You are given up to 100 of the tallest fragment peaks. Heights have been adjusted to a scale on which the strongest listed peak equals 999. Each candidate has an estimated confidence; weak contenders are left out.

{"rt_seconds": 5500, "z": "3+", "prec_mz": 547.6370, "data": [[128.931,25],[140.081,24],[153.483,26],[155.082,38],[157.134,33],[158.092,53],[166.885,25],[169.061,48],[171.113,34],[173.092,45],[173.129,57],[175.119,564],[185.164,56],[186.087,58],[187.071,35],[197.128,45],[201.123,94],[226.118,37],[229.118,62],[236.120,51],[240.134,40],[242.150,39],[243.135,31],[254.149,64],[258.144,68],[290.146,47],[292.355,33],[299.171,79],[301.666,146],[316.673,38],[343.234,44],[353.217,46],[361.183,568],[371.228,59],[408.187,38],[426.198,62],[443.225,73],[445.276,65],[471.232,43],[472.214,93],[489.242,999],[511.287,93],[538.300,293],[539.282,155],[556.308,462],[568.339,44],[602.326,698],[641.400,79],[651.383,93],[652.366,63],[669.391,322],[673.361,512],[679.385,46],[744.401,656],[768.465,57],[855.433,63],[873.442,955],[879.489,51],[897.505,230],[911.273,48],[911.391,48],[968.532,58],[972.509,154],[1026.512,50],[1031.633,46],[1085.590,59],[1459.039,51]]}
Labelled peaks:
mz,ion
175.119,y1 +R
290.146,y2 +D
361.183,y3 +A
489.242,y4 +Q
602.326,y5 +I
301.666,y5^2
673.361,y6 +A
744.401,y7 +A
873.442,y8 +E
972.509,y9 +V
1085.590,y10 +L
201.123,b2 +IS
258.144,b3 +G
371.228,b4 +L
556.308,b6 +GQ
669.391,b7 +L
768.465,b8 +V
897.505,b9 +E
968.532,b10 +A
158.092,y1-NH3
471.232,y4-H2O
472.214,y4-NH3
236.120,y4-H2O^2
855.433,y8-H2O
240.134,b3-H2O
353.217,b4-H2O
538.300,b6-H2O
539.282,b6-NH3
651.383,b7-H2O
652.366,b7-NH3
879.489,b9-H2O
173.129,a2
343.234,a4
641.400,a7
171.113,GL internal
186.087,GQ internal
187.071,AD internal
229.118,VE internal
242.150,QL internal
299.171,LGQ internal
First choice: ISGLGQLVEAAIQADR (confidence 99%)
Modifications: none
Formula: C70H121N21O24
Calculated mass: 1639.8893 Da
Precursor mass error: -0.1 ppm
Intensity explained: 87%
Bond coverage: 13 of 15
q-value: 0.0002
Observed mass: 1639.889 Da
Order not shown by the fragments: I1-S2, G5-Q6

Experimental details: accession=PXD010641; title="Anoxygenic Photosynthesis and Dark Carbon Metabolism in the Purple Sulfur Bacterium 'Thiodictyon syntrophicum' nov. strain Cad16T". Material from Candidatus Thiodictyon syntrophicum str. Cad16 was analysed. Purple sulfur bacterium str. Cad16T cultures were incubated in dialysis bags in the Lake Cadagno chemocline for three months. Samples were taken during day (light) and night (dark) to compare the proteome by label-free quantitative proteomics. Recorded for this sample: strain: Cad16T; genome: GCA_002813775.1; material: cells from in situ dialysis bag culture; medium: autotrophic Pfennig's medium II; setting: Lake Cadagno chemocline, in situ. Proteolysis was carried out with trypsin. Instrument: Q Exactive, HCD.